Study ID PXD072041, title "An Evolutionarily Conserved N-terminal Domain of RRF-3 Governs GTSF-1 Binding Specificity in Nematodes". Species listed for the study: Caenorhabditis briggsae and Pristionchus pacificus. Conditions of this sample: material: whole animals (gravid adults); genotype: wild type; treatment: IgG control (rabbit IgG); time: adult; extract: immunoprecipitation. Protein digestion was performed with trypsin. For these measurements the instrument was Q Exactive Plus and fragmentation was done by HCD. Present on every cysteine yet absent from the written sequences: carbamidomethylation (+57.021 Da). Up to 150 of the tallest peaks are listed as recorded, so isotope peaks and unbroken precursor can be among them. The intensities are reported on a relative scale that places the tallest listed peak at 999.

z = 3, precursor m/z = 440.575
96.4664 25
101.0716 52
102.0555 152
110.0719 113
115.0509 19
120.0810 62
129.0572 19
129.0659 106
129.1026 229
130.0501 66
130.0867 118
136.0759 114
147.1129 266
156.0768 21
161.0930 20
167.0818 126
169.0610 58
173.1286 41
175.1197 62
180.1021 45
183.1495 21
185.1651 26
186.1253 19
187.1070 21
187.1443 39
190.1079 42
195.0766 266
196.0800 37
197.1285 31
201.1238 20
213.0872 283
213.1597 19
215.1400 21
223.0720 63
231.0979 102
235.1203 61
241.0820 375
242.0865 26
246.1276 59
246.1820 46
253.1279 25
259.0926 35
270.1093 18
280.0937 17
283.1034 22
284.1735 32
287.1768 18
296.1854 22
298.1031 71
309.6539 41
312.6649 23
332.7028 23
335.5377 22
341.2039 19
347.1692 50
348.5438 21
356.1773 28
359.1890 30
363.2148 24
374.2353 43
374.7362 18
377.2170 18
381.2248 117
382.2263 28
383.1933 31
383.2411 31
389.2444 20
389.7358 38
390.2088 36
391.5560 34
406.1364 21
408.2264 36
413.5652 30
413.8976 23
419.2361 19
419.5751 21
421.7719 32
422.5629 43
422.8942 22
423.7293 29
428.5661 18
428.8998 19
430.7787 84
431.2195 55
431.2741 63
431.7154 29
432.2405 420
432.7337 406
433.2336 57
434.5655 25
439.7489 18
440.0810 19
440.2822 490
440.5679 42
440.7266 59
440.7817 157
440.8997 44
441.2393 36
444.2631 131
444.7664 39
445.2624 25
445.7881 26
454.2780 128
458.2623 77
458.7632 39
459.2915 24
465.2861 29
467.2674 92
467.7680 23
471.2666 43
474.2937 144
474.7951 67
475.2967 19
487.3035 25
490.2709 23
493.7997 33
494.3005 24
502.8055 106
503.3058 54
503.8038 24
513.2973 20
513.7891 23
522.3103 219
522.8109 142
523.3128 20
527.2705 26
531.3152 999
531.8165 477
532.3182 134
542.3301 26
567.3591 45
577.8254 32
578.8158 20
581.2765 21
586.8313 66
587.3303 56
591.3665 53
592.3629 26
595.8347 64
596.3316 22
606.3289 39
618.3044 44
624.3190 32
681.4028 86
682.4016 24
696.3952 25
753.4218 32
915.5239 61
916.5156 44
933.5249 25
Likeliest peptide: EEGGSLRPLPHK
Confidence in the match: very high
Could also be: none close
Modifications: none
Theoretical neutral mass: 1318.6993 Da
Matched intensity: 46%
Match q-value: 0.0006
Protein: Alanine--tRNA ligase (WBGene00113192, A0A2A6BL30)
Protein positions: 224-235
Order not shown by the fragments: P8-L9
Labelled peaks: 102.0555 a1, 110.0719 imm H, 115.0509 int. GG, 129.1026 y1-H2O, 130.0867 y1-NH3, 147.1129 y1, 173.1286 int. SL-CO, 201.1238 int. SL, 231.0979 a2, 235.1203 int. PH, 241.0820 b2-H2O, 242.0865 b2-H2O M+1, 259.0926 b2, 284.1735 y2, 296.1854 y5++, 298.1031 b3-H2O, 335.5377 y9+++, 356.1773 b7-H2O++, 363.2148 y3-H2O, 374.2353 y6++, 374.7362 y6++ M+1, 381.2248 y3, 382.2263 y3 M+1, 430.7787 y7++, 434.5655 p-H2O+++, 454.2780 int. SLRP, 465.2861 y8-H2O++, 474.2937 y8++, 474.7951 y8++ M+1, 475.2967 y8++ M+2, 493.7997 y9-H2O++, 494.3005 y9-H2O++ M+1, 502.8055 y9++, 503.3058 y9++ M+1, 503.8038 y9++ M+2, 522.3103 y10-H2O++, 522.8109 y10-H2O++ M+1, 523.3128 y10-H2O++ M+2, 531.3152 y10++, 531.8165 y10++ M+1, 532.3182 y10++ M+2, 586.8313 y11-H2O++, 587.3303 y11-H2O++ M+1, 591.3665 y5, 595.8347 y11++, 596.3316 y11++ M+1